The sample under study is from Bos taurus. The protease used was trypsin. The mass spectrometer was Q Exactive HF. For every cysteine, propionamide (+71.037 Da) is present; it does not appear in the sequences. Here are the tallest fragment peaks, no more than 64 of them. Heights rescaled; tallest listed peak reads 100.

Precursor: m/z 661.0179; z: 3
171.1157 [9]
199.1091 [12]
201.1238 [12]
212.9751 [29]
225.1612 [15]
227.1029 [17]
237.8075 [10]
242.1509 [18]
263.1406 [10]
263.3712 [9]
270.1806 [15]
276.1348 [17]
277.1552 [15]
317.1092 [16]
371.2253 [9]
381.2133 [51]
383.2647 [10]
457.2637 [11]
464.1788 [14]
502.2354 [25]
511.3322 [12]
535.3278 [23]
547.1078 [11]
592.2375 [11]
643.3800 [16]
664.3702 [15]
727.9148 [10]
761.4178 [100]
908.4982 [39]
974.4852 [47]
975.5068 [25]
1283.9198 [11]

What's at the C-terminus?
Lysine (K).

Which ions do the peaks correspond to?
535.3278 is y4, 664.3702 is y5, 761.4178 is y6, 381.2133 is y6^2, 908.4982 is y7, 171.1157 is b2, 270.1806 is b3, 383.2647 is b4, 511.3322 is b5, 974.4852 is b9, 371.2253 is y3-17, 199.1091 is int(PE-28), 227.1029 is int(PE), 242.1509 is int(LQ), 276.1348 is int(QF), 317.1092 is int(SND), 464.1788 is int(FSND)

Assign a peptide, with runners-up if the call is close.
  IGVLQFSNDVFPEFQLK	very high, 99%

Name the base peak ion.
It is y6 at m/z 761.4178: the last 6 residues (PEFQLK), charge 1+.

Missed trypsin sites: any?
Zero.

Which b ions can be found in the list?
b2, b3, b4, b5 and b9.